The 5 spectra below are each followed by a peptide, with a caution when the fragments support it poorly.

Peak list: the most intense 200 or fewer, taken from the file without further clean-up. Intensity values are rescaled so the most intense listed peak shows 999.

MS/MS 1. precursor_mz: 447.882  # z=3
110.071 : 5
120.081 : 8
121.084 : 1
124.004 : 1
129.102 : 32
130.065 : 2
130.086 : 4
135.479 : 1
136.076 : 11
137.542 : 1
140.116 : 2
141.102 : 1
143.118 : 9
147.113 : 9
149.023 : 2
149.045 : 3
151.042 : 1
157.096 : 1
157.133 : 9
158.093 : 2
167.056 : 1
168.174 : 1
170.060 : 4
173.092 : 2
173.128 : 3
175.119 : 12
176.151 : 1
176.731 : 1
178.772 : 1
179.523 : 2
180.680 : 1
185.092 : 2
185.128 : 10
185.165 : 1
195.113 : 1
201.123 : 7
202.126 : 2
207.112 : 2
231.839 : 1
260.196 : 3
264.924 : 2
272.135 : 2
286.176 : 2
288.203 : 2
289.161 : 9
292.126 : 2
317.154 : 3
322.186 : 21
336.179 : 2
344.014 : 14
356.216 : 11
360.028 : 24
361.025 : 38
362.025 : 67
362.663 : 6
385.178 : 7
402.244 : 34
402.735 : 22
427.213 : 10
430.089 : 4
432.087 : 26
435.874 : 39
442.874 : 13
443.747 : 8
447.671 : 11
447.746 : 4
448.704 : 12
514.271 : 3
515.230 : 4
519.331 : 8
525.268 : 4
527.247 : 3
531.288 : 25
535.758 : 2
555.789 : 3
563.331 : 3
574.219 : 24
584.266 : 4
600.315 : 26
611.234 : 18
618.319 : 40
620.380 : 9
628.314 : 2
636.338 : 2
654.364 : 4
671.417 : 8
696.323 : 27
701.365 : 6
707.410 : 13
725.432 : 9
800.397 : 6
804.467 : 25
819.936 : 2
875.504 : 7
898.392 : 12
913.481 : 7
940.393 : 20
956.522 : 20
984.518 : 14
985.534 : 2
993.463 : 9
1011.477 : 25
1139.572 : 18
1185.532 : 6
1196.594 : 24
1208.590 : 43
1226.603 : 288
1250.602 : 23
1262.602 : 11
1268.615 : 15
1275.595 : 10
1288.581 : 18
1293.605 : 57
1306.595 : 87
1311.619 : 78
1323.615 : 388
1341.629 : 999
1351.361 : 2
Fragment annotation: nothing assigned
ID: no peptide assigned

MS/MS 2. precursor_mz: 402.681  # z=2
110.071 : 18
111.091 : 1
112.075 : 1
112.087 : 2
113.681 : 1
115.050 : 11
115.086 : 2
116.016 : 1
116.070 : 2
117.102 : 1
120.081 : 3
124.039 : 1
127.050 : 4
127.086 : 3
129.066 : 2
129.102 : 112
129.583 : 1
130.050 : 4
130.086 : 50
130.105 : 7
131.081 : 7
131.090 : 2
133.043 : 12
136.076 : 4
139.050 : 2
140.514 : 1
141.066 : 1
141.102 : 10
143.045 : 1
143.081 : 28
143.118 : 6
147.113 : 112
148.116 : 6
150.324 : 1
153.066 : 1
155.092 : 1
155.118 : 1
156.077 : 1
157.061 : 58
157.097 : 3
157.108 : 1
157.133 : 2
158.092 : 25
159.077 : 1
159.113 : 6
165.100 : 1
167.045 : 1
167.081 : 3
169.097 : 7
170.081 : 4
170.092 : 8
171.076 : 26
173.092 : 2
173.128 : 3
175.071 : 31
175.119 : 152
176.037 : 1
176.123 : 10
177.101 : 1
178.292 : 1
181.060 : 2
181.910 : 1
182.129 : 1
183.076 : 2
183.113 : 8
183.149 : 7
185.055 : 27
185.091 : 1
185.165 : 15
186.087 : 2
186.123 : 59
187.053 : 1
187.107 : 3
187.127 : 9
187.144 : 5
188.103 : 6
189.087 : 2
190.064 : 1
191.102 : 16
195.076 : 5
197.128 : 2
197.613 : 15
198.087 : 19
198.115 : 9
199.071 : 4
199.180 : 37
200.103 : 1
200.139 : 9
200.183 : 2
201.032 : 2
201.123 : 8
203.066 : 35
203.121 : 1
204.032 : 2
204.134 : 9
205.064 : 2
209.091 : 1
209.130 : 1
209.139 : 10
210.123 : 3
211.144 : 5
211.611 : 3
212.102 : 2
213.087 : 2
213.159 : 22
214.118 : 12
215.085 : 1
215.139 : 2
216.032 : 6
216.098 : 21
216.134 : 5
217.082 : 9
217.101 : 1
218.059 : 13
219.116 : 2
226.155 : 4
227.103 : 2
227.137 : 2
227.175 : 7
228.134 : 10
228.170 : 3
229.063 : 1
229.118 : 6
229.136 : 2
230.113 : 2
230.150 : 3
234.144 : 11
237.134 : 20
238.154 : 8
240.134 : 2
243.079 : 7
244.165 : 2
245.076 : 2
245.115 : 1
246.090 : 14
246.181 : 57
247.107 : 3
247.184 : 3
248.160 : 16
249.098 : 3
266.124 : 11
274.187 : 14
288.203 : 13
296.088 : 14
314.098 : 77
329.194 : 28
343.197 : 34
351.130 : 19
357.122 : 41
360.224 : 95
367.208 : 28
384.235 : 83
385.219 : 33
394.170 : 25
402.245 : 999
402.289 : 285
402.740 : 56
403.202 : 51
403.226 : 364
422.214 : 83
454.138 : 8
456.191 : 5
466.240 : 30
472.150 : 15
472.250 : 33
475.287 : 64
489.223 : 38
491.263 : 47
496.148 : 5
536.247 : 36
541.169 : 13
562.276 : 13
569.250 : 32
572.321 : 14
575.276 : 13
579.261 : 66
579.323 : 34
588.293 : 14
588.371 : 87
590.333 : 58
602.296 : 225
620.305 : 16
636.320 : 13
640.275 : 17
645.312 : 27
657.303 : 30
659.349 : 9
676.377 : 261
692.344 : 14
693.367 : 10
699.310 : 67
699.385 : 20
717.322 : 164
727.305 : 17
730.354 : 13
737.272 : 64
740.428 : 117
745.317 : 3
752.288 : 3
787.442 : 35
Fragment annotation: 147.113 = y1 +K; 246.181 = y2 +V; 360.224 = y3 +N; 491.263 = y4 +M; 602.296 = y5 +E(-h2o); 717.322 = y6 +D; 203.066 = b2 +SD; 314.098 = b3 +E(-h2o); 129.102 = y1-18; 130.086 = y1-17; 228.170 = y2-18; 343.197 = y3-17; 699.310 = y6-18; 185.055 = b2-18; 296.088 = b3-18; 541.169 = b5-18; 175.071 = a2; 394.170 = p-17^2; 357.122 = int E(-h2o)MN; 456.191 = int E(-h2o)MNV; 472.150 = int DE(-h2o)MN; 131.090 = y1-17 iso1; 148.116 = y1 iso1; 247.184 = y2 iso1
ID: SDE(-h2o)MNVK 0.70; alternatively SD(-h2o)EMNVK 0.20

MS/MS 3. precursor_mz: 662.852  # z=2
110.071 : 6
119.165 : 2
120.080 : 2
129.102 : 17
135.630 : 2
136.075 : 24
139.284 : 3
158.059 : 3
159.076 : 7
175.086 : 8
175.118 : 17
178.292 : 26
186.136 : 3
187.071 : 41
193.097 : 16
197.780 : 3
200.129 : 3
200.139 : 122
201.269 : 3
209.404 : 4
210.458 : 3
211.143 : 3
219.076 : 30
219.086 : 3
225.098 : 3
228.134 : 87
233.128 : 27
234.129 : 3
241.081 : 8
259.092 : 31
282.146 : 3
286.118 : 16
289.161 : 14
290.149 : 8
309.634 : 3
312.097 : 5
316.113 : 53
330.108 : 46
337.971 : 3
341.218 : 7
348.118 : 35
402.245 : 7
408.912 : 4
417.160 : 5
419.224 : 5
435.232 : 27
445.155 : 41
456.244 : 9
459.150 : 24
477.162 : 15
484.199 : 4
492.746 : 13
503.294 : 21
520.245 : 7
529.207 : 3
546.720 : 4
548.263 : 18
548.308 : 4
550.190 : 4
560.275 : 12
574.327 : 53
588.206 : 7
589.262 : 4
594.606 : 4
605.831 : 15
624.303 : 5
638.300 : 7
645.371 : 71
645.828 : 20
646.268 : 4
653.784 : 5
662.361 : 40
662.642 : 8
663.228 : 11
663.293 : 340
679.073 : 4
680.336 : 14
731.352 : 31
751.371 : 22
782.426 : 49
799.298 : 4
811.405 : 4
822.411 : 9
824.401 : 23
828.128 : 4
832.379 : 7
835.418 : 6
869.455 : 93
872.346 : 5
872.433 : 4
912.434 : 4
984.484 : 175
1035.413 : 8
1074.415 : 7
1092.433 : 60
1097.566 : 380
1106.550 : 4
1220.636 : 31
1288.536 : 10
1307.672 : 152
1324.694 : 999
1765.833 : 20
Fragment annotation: 175.118 = y1 +R; 289.161 = y2 +N; 402.245 = y3 +L; 503.294 = y4 +T; 574.327 = y5 +A; 645.371 = y6 +A; 782.426 = y7 +H; 869.455 = y8 +S; 435.232 = y8^2; 984.484 = y9 +D; 492.746 = y9^2; 1097.566 = y10 +L; 605.831 = y11^2 +I; 228.134 = b2 +NI; 341.218 = b3 +L; 456.244 = b4 +D; 680.336 = b6 +SH; 751.371 = b7 +A; 822.411 = b8 +A; 200.139 = a2; 1324.694 = p; 110.071 = imm. H
ID: NILDSHAATLNR 0.99
Mods: none
Explained intensity: 60%

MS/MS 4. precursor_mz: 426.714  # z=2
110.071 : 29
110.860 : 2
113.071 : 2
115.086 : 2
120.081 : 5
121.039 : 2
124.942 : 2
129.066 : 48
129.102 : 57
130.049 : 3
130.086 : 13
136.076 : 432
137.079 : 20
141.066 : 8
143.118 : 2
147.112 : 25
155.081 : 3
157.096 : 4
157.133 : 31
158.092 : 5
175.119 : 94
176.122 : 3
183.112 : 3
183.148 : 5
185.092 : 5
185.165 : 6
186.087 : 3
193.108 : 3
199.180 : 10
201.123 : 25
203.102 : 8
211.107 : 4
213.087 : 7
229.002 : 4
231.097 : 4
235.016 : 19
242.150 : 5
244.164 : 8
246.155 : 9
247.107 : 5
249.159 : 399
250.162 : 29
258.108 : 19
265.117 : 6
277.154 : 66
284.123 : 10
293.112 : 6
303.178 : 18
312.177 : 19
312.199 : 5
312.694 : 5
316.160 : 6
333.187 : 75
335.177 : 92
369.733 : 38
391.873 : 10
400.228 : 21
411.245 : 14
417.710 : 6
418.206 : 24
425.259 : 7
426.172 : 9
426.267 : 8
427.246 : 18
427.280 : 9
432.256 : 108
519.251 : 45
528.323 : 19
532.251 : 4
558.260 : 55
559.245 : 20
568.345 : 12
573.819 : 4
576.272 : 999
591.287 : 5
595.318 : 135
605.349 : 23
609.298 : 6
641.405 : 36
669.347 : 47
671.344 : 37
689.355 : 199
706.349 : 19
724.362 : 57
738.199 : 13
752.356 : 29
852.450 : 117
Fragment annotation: 175.119 = y1 +R; 246.155 = y2 +A; 333.187 = y3 +S; 519.251 = y4 +E(cam); 576.272 = y5 +G; 689.355 = y6 +I; 277.154 = b2 +YI; 158.092 = y1-17; 558.260 = y5-18; 559.245 = y5-17; 671.344 = y6-18; 249.159 = a2; 417.710 = p-18^2; 136.076 = imm. Y; 137.079 = imm. Y iso1; 176.122 = y1 iso1; 250.162 = a2 iso1
ID: YIGE(cam)SAR 0.65; alternatively YLGTQDR 0.05

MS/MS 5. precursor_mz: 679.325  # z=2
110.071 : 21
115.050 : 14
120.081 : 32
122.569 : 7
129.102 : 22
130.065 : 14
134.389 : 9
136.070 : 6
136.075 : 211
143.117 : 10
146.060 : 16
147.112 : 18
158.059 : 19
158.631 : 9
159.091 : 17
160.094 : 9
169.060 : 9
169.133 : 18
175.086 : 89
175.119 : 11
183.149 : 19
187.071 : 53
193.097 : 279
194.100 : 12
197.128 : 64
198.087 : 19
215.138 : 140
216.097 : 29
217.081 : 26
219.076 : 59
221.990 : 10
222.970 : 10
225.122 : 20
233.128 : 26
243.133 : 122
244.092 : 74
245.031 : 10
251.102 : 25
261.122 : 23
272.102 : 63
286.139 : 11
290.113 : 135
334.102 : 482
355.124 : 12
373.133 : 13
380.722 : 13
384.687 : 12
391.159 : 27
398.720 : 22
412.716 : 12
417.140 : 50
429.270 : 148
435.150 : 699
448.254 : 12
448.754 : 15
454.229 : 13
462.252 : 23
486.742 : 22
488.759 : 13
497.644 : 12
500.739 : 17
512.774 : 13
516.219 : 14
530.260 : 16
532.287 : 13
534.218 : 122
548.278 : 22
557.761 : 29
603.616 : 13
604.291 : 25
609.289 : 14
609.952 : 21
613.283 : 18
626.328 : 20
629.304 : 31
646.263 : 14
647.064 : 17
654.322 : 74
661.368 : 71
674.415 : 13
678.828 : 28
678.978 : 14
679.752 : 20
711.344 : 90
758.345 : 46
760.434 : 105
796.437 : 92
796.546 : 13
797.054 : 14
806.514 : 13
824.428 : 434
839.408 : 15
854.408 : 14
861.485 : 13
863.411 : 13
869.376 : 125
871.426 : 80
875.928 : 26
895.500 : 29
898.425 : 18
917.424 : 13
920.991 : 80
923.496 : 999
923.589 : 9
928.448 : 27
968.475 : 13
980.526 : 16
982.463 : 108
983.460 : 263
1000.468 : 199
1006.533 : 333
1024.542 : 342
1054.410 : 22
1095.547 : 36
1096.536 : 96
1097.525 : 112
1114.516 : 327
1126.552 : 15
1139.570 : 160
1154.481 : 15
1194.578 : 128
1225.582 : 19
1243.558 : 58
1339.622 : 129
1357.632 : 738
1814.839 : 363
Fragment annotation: 175.119 = y1 +R; 532.287 = y4 +NKD; 758.345 = y6 +DQ(-nh3); 871.426 = y7 +I; 1000.468 = y8 +E; 500.739 = y8^2; 1097.525 = y9 +P; 854.408 = y7-17; 982.463 = y8-18; 197.128 = b2-64
ID: M(ox)LPEIDQ(-nh3)NKDR 0.35

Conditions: Source species: Mus musculus. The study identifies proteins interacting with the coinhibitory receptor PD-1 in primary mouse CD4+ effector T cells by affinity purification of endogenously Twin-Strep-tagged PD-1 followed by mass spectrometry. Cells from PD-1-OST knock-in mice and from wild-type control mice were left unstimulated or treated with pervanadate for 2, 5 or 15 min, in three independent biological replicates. Short-term expanded CD4+ T cells were lysed in n-dodecyl-β-maltoside buffer. Affinity purification was on Strep-Tactin beads with D-biotin elution, then tryptic digestion. Analysis was on an Orbitrap Fusion Lumos using DDA HCD for the spectral library and SWATH-MS for quantification. Protease used: trypsin. Data were collected on Orbitrap Fusion Lumos. Where isotope peaks gave a fragment's charge, it was converted to its singly charged m/z.